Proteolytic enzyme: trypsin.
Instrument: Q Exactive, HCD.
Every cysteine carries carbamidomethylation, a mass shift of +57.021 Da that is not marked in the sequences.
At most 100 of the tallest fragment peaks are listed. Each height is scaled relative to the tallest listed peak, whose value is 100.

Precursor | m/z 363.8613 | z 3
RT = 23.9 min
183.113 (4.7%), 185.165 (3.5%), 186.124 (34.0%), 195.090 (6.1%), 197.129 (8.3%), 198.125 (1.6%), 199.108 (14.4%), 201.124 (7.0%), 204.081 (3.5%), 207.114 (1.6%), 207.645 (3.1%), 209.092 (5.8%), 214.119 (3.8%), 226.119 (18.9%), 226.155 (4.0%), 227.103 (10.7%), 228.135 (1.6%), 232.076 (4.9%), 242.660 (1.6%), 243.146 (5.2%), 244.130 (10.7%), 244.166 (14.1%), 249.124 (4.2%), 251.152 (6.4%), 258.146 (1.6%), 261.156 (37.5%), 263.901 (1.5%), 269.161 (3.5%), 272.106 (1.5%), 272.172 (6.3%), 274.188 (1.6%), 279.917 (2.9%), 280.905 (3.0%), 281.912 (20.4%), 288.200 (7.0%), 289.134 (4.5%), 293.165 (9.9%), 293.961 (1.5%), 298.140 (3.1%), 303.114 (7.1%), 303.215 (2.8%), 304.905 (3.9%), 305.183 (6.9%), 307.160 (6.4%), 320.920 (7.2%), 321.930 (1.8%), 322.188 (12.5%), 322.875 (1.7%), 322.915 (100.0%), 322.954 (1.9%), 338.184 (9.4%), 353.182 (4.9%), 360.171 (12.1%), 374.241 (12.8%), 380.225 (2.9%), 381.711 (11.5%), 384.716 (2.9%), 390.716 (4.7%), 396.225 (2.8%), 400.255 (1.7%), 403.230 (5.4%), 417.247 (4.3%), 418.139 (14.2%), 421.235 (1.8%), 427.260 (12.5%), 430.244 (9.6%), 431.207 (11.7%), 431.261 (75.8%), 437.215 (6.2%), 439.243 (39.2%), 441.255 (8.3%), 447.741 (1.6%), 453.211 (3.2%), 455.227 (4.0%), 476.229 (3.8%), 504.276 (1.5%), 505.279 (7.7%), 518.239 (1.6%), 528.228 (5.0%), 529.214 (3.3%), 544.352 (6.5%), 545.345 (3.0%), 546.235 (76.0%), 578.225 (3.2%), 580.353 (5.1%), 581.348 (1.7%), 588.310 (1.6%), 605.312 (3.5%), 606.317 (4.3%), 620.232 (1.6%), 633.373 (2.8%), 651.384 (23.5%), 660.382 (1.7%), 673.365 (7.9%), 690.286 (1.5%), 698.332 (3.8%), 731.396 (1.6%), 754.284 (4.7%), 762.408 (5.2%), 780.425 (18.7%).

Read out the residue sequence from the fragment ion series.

Converting the precursor at m/z 363.8613 (3+) to neutral mass gives 1088.562 Da.

For the y series, read from the C-terminus and start from water plus a proton (19.018):
y2 261.156: +242.138 = possibly E + L/I, or K + N (order not shown)
y3 374.241: +113.085 = L/I
y4 431.261: +57.020 = G
y5 544.352: +113.091 = L/I
The gap from the last y ion to the whole peptide (MH+) is 545.22, which corresponds to residues left unassigned

Reading from the N-terminal end, the b series starts at a proton (1.007):
b2 289.134: +288.127 = possibly C(+57.02) + K (order not shown)
b3 360.171: +71.037 = A
b4 431.207: +71.036 = A
b5 546.235: +115.028 = D

What the steps support is [288.127]AADLGL[242.138]; they leave the rest open. L stands for leucine or isoleucine, which have the same mass.

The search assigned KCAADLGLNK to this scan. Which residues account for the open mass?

KC(+57.02) weighs 288.126, for the gap of 288.127.
NK weighs 242.138, for the gap of 242.138.
Peptide mass: 1088.565 Da (calculated).

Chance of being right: 0.99
Matched peaks:
261.156,y2 +NK
374.241,y3 +L
431.261,y4 +G
544.352,y5 +L
289.134,b2 +KC
360.171,b3 +A
431.207,b4 +A
546.235,b5 +D
243.146,y2-18
244.130,y2-17
272.106,b2-17
528.228,b5-18
529.214,b5-17
698.332,b7-18
518.239,a5
303.114,int. CAA
418.139,int. CAAD